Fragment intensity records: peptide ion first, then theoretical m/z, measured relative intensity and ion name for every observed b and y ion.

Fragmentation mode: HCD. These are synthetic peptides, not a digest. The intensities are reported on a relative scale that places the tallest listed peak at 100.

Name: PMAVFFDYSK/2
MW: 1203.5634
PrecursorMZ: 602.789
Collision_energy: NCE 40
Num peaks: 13
147.11 46 y(1)
229.10 100 b(2)
234.14 61 y(2)
300.14 91 b(3)
397.21 67 y(3)
399.21 12 b(4)
512.24 39 y(4)
546.27 5 b(5)
659.30 28 y(5)
806.37 30 y(6)
905.44 10 y(7)
976.48 17 y(8)
1107.52 9 y(9)

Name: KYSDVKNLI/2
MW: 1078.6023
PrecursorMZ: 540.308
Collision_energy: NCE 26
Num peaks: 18
132.10 12 y(1)
245.19 26 y(2)
292.17 22 b(2)
359.23 9 y(3)
361.20 6 b(6)++
379.20 5 b(3)
418.22 18 b(7)++
474.76 100 b(8)++
487.32 19 y(4)
494.22 27 b(4)
586.39 23 y(5)
593.29 39 b(5)
701.42 9 y(6)
721.39 45 b(6)
788.45 77 y(7)
835.43 18 b(7)
948.51 9 b(8)
951.51 77 y(8)

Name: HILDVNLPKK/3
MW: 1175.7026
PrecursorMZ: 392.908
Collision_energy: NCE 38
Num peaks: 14
147.11 30 y(1)
186.63 2 y(3)++
243.18 2 y(4)++
251.15 88 b(2)
275.21 32 y(2)
364.23 22 b(3)
372.26 67 y(3)
479.26 100 b(4)
485.34 12 y(4)
578.33 17 b(5)
599.39 5 y(5)
692.37 8 b(6)
698.46 2 y(6)
813.48 3 y(7)

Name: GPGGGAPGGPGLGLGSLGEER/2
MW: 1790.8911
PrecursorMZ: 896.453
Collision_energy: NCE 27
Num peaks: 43
175.12 5 y(1)
212.10 3 b(3)
269.12 5 b(4)
304.16 9 y(2)
326.15 9 b(5)
397.18 58 b(6)
433.20 2 y(3)
490.23 9 y(4)
494.24 4 b(7)
551.26 5 b(8)
592.82 4 y(12)++
603.31 4 y(5)
608.28 11 b(9)
621.33 4 y(13)++
649.84 1 y(14)++
690.34 4 y(6)
698.36 100 y(15)++
705.33 1 b(10)
733.88 12 y(16)++
747.36 16 y(7)
762.35 2 b(11)
790.90 2 y(18)++
819.42 3 y(19)++
860.45 5 y(8)
867.94 6 y(20)++
875.44 8 b(12)
917.47 23 y(9)
932.46 2 b(13)
1030.55 3 y(10)
1045.54 4 b(14)
1087.57 3 y(11)
1102.56 2 b(15)
1184.63 21 y(12)
1189.60 1 b(16)
1241.65 9 y(13)
1298.67 8 y(14)
1302.68 3 b(17)
1395.72 88 y(15)
1466.76 2 y(16)
1488.74 2 b(19)
1523.78 2 y(17)
1617.79 1 b(20)
1637.82 4 y(19)

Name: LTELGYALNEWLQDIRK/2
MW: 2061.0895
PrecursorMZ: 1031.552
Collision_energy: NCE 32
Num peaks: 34
147.11 4 y(1)
215.14 37 b(2)
303.21 43 y(2)
344.18 84 b(3)
416.30 98 y(3)
457.27 18 b(4)
514.29 22 b(5)
531.32 42 y(4)
601.32 4 y(9)++
657.86 6 y(10)++
659.38 65 y(5)
677.35 16 b(6)
693.38 13 y(11)++
748.39 29 b(7)
772.47 50 y(6)
774.91 19 y(12)++
803.42 36 y(13)++
859.96 40 y(14)++
861.47 11 b(8)
924.49 30 y(15)++
958.55 65 y(7)
975.01 17 y(16)++
975.51 27 b(9)
1087.59 39 y(8)
1104.56 12 b(10)
1201.63 100 y(9)
1290.64 4 b(11)
1314.72 78 y(10)
1385.75 84 y(11)
1403.72 3 b(12)
1531.78 2 b(13)
1548.82 21 y(12)
1605.84 46 y(13)
1718.92 7 y(14)

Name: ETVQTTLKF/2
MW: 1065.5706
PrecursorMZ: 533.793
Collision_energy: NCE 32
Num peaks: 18
166.09 44 y(1)
231.10 28 b(2)
254.66 1 y(4)++
294.18 100 y(2)
330.17 3 b(3)
369.21 5 y(6)++
407.27 24 y(3)
418.75 4 y(7)++
458.22 3 b(4)
469.27 1 y(8)++
508.31 29 y(4)
559.27 1 b(5)
609.36 73 y(5)
660.32 1 b(6)
737.42 45 y(6)
773.40 1 b(7)
836.49 28 y(7)
937.54 5 y(8)

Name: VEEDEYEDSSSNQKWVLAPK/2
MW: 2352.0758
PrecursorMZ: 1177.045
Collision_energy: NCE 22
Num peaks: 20
244.17 100 y(2)
315.20 61 y(3)
428.29 40 y(4)
527.36 19 y(5)
713.43 18 y(6)
765.29 16 b(6)
876.43 14 y(15)++
894.34 9 b(7)
940.95 34 y(16)++
998.47 17 y(17)++
1009.36 35 b(8)
1055.47 16 b(18)++
1062.99 24 y(18)++
1170.66 20 y(10)
1257.69 13 y(11)
1344.73 26 y(12)
1459.75 25 y(13)
1588.80 18 y(14)
1640.66 10 b(14)
1925.80 9 b(16)

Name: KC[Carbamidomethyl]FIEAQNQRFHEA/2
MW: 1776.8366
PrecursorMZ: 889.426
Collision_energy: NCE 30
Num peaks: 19
289.13 38 b(2)
356.16 37 y(3)
436.20 20 b(3)
503.22 20 y(4)
549.29 28 b(4)
659.33 32 y(5)
678.33 26 b(5)
745.36 31 y(12)++
749.37 28 b(6)
780.38 61 b(12)++
825.38 94 y(13)++
844.90 92 b(13)++
901.43 48 y(7)
1029.49 40 y(8)
1100.52 90 y(9)
1229.57 100 y(10)
1275.63 14 b(10)
1342.65 36 y(11)
1489.72 15 y(12)

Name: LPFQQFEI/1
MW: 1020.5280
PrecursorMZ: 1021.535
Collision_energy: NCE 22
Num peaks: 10
211.14 3 b(2)
358.21 3 b(3)
486.27 29 b(4)
536.27 6 y(4)
614.33 68 b(5)
664.33 14 y(5)
761.40 64 b(6)
811.40 7 y(6)
890.44 100 b(7)
908.45 31 y(7)

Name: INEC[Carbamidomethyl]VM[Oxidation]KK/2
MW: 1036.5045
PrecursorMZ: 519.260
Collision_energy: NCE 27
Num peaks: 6
147.11 62 y(1)
228.13 56 b(2)
462.72 100 y(7)++
681.34 37 y(5)
810.38 74 y(6)
924.43 38 y(7)